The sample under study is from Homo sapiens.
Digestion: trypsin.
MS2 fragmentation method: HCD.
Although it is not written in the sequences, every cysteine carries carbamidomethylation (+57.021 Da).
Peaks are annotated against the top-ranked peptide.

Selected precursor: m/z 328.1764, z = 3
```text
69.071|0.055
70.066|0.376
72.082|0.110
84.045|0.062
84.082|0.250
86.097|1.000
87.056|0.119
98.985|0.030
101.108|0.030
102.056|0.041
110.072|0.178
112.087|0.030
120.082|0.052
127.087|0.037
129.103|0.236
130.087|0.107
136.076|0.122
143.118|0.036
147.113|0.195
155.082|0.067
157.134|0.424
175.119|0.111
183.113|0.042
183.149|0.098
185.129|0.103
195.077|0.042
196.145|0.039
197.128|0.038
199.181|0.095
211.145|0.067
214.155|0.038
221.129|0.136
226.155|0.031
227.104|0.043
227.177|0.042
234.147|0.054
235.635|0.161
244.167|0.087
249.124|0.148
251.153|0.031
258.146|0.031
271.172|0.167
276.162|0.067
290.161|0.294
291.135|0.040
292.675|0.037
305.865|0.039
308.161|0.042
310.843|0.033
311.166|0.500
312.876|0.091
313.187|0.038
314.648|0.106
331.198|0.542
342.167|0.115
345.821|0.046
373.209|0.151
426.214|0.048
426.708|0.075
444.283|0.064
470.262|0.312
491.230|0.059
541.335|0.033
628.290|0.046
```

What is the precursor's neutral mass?
Computed: 981.507 Da. Method: (m/z − 1.00728) × 3.

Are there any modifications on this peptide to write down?
No modifications to list.

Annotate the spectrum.
147.113 -> y(1), 244.167 -> y(2), 491.230 -> y(4), 628.290 -> y(5), 314.648 -> y(5) 2+, 129.103 -> y(1)-H2O, 130.087 -> y(1)-NH3, 226.155 -> y(2)-H2O, 426.214 -> y(7)-H2O 2+, 426.708 -> y(7)-NH3 2+, 214.155 -> a(2), 70.066 -> imm(P), 84.045 -> imm(Q-NH3), 84.082 -> imm(K-NH3), 86.097 -> imm(L/I), 101.108 -> imm(K), 110.072 -> imm(H)

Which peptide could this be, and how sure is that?
IQLHSCPK (0.95)

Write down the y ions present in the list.
y1, y2, y4 and y5.